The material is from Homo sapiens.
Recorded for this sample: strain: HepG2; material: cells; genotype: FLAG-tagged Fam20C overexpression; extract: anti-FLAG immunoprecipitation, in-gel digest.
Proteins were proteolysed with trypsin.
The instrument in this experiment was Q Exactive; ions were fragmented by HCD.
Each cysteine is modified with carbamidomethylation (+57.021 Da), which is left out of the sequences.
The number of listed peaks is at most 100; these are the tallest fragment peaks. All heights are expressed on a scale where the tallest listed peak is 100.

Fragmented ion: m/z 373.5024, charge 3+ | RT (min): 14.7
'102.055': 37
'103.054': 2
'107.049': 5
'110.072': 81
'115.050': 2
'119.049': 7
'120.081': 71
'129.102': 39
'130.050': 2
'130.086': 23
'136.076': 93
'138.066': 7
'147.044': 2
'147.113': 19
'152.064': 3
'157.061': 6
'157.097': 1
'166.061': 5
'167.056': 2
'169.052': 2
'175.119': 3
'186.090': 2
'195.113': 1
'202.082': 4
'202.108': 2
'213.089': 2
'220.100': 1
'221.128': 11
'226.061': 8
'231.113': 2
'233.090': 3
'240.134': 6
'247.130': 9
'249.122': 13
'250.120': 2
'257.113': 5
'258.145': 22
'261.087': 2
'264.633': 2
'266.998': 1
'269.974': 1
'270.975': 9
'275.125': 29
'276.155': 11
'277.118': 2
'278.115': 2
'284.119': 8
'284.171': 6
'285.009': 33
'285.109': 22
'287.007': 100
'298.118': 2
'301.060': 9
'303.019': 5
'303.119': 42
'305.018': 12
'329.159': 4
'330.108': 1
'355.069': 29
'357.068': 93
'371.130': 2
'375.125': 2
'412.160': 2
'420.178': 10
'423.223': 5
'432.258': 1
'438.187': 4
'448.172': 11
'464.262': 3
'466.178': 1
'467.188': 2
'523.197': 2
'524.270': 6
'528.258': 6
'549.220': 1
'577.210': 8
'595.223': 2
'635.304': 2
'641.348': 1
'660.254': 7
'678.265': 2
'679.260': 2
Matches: unidentified
Precursor neutral mass: 1117.485 Da